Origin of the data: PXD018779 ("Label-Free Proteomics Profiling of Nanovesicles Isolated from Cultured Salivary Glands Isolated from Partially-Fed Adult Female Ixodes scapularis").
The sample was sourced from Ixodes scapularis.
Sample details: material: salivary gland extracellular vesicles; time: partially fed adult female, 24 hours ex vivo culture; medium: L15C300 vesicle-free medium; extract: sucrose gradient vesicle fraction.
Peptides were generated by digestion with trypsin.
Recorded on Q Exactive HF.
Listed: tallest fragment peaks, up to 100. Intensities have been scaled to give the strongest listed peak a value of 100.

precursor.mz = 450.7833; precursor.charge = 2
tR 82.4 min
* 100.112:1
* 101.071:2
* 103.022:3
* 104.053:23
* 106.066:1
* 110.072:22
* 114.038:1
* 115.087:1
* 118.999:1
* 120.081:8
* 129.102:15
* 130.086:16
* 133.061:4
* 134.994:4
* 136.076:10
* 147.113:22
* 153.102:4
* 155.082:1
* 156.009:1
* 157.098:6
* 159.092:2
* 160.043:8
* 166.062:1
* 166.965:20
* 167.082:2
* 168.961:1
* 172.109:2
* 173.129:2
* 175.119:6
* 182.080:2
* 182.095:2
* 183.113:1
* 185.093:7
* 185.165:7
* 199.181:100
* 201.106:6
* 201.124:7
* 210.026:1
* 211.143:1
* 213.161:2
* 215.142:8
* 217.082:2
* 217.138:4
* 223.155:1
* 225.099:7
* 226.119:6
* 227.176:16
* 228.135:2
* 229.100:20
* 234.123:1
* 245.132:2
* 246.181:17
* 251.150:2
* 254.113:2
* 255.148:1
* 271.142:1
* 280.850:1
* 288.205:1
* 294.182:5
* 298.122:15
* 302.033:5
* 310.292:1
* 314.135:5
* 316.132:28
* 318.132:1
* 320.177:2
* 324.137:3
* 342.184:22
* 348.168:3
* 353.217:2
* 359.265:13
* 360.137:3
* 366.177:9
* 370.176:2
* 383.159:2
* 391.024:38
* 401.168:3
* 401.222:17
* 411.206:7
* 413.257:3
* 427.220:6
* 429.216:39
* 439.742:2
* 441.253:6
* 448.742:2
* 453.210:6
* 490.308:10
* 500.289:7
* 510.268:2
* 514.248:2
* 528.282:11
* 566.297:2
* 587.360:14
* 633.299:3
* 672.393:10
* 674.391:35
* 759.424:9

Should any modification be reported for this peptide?
No modification to report.

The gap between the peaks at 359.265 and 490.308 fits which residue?
They sit 131.043 apart, and that matches methionine (M) (residue mass 131.040).

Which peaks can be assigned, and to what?
y1 = 147.113, y2 = 246.181, y3 = 359.265, y4 = 490.308, y5 = 587.360, y5^2 = 294.182, y6 = 674.391, b2 = 227.176, y1-18 = 129.102, y1-17 = 130.086, a2 = 199.181, SPM-18 internal = 298.122, SPM internal = 316.132, PML internal = 342.184, ISPM internal = 429.216, PMLV internal = 441.253, imm. M = 104.053

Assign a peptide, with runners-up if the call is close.
LISPMLVK (0.99)

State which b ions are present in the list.
b2.

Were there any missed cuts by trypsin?
There are none.

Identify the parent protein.
Putative transcriptional regulator dj-1 (A0A4D5RTS9), residues 136 to 143; the same sequence is also encoded elsewhere (other genes: 1).

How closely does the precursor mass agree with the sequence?
Theory gives m/z 450.7830; the error is then +0.7 ppm.